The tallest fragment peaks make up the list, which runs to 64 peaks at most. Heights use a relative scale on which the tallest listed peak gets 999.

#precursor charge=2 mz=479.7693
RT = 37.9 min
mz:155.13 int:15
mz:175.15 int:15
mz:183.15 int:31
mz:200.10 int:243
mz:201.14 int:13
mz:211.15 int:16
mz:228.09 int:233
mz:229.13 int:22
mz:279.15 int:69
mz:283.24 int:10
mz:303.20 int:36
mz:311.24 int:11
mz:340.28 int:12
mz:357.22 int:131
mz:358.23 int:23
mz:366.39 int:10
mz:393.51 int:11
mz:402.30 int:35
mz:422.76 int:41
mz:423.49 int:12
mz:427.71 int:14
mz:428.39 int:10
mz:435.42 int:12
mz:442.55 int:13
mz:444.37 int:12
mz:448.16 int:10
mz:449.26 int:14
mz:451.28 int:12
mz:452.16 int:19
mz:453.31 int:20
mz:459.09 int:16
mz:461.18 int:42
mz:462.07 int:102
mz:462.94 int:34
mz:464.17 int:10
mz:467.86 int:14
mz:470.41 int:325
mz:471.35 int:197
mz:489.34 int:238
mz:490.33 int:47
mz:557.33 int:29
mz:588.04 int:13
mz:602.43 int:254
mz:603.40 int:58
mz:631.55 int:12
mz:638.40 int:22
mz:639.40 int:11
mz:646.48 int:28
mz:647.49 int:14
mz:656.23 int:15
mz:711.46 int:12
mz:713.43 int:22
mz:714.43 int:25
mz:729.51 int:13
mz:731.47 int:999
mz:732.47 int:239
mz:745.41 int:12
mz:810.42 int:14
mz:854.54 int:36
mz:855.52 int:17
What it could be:
1) NIEISVQR, firm, 99%
Modified residues: none
Formula: C40H71N13O14
Calculated mass: 957.5243 Da
Share of listed intensity explained: 67%
Bond coverage: 6 of 7
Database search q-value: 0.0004
Order taken from the database: Q7-R8
Peak labels:
mz,ion
731.47,y6
602.43,y5
200.10,a2
732.47,y6 isotope
489.34,y4
228.09,b2
357.22,b3
603.40,y5 isotope
490.33,y4 isotope
422.76,y7++
303.20,y2
402.30,y3
557.33,b5
714.43,y6-NH3
358.23,b3 isotope
713.43,y6-H2O
638.40,b6-H2O

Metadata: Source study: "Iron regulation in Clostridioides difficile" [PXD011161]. Derived from Clostridioides difficile 050-P50-2011. Conditions of this sample: material: cells (cytoplasmic proteome); genotype: wild type; treatment: high iron; dose: 15 µM iron; time: exponential growth phase; medium: Clostridium difficile minimal medium (CDMM). Protease for the digest: trypsin. Spectra were acquired by CID fragmentation; the instrument was LTQ Orbitrap Elite. The fragment scans are low resolution (about ±0.5 m/z).